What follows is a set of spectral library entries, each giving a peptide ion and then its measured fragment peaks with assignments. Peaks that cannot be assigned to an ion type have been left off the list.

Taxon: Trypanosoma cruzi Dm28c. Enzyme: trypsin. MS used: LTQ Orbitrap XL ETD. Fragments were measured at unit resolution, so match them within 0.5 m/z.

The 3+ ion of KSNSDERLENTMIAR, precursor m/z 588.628
peak 490.27 / 6 (y4)
peak 514.20 / 7 (b5-H2O)
peak 532.27 / 20 (b5)
peak 533.33 / 6 (b5 iso1)
peak 616.99 / 96 (y10++)
peak 705.40 / 6 (y6)
peak 775.03 / 31 (y13++)
peak 818.52 / 100 (y14++)
How sure: 99%

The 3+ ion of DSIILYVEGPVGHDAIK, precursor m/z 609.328
peak 298.05 / 9 (b3-H2O)
peak 316.14 / 7 (b3)
peak 411.18 / 6 (b4-H2O)
peak 418.72 / 3 (y8++)
peak 447.35 / 10 (y9++)
peak 524.33 / 3 (b5-H2O)
peak 542.32 / 11 (b5)
peak 543.14 / 2 (b5 iso1)
peak 561.51 / 13 (y11++)
peak 643.01 / 52 (y12++)
peak 699.56 / 84 (y13++)
peak 756.10 / 100 (y14++)
peak 812.60 / 22 (y15++)
peak 893.40 / 2 (y9)
peak 933.49 / 3 (b8)
How sure: 99%

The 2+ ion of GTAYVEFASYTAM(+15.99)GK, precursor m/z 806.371
peak 351.17 / 7 (y3)
peak 474.18 / 12 (b5-H2O)
peak 492.25 / 9 (b5)
peak 523.28 / 23 (y5)
peak 603.34 / 17 (b6-H2O)
peak 621.26 / 9 (b6)
peak 686.27 / 34 (y6)
peak 687.23 / 10 (y6 iso1)
peak 691.63 / 7 (y12++)
peak 750.30 / 18 (b7-H2O)
peak 768.33 / 11 (b7)
peak 773.35 / 100 (y7)
peak 774.40 / 40 (y7 iso1)
peak 821.35 / 22 (b8-H2O)
peak 822.41 / 8 (b8-H2O iso1)
peak 839.29 / 16 (b8)
peak 844.35 / 56 (y8)
peak 845.32 / 14 (y8 iso1)
peak 926.29 / 14 (b9)
peak 927.40 / 9 (b9 iso1)
peak 991.41 / 62 (y9)
peak 992.38 / 17 (y9 iso1)
peak 1071.46 / 14 (b10-H2O)
peak 1089.45 / 8 (b10)
peak 1120.42 / 68 (y10)
peak 1121.42 / 23 (y10 iso1)
peak 1172.51 / 9 (b11-H2O)
peak 1190.47 / 9 (b11)
peak 1219.52 / 24 (y11)
peak 1220.54 / 10 (y11 iso1)
peak 1408.56 / 11 (b13)
peak 1409.49 / 8 (b13 iso1)
How sure: 99%

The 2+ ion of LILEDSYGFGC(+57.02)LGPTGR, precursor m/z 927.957
peak 430.33 / 28 (y4)
peak 487.33 / 39 (y5)
peak 488.26 / 9 (y5 iso1)
peak 600.36 / 18 (y6)
peak 601.37 / 8 (y6 iso1)
peak 760.46 / 24 (y7)
peak 761.47 / 14 (y7 iso1)
peak 815.04 / 32 (y15++)
peak 817.42 / 88 (y8)
peak 818.39 / 34 (y8 iso1)
peak 834.60 / 9 (b7)
peak 964.47 / 32 (y9)
peak 965.47 / 22 (y9 iso1)
peak 1021.49 / 100 (y10)
peak 1022.49 / 50 (y10 iso1)
peak 1038.63 / 11 (b9)
peak 1184.61 / 23 (y11)
peak 1185.65 / 17 (y11 iso1)
peak 1271.57 / 19 (y12)
peak 1368.64 / 14 (b12)
peak 1386.71 / 12 (y13)
peak 1387.61 / 11 (y13 iso1)
peak 1425.67 / 11 (b13)
How sure: 99%

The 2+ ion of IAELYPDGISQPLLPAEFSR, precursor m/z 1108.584
peak 590.47 / 12 (b5)
peak 706.40 / 100 (y6)
peak 707.41 / 38 (y6 iso1)
peak 814.16 / 12 (y15++)
peak 819.57 / 11 (y7)
peak 859.49 / 6 (b8)
peak 895.72 / 30 (y16++)
peak 972.53 / 21 (b9)
peak 1029.60 / 83 (y9)
peak 1030.54 / 44 (y9 iso1)
peak 1041.58 / 5 (b10-H2O)
peak 1059.49 / 8 (b10)
peak 1157.69 / 9 (y10)
peak 1158.66 / 5 (y10 iso1)
peak 1169.73 / 5 (b11-H2O)
peak 1187.70 / 19 (b11)
peak 1188.66 / 12 (b11 iso1)
peak 1244.72 / 42 (y11)
peak 1414.80 / 5 (y13)
peak 1492.82 / 9 (b14-H2O)
peak 1510.74 / 34 (b14)
peak 1511.91 / 33 (b14 iso1)
peak 1626.88 / 53 (y15)
peak 1627.79 / 49 (y15 iso1)
How sure: 99%

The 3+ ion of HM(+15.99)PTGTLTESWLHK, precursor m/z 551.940
peak 284.13 / 12 (y2)
peak 285.11 / 19 (b2)
peak 301.13 / 26 (y7+++)
peak 428.17 / 11 (b8++)
peak 450.63 / 26 (y7++)
peak 507.43 / 14 (y8++)
peak 583.40 / 15 (y4)
peak 586.32 / 14 (y10++)
peak 623.24 / 34 (b6-H2O)
peak 641.26 / 32 (b6)
peak 670.31 / 65 (y5)
peak 671.35 / 21 (y5 iso1)
peak 685.55 / 100 (y12++)
peak 750.00 / 15 (y13-H2O++)
peak 754.37 / 53 (b7 or b13++)
peak 759.01 / 26 (y13++)
peak 799.42 / 25 (y6)
peak 900.46 / 39 (y7)
peak 901.38 / 21 (y7 iso1)
How sure: 99%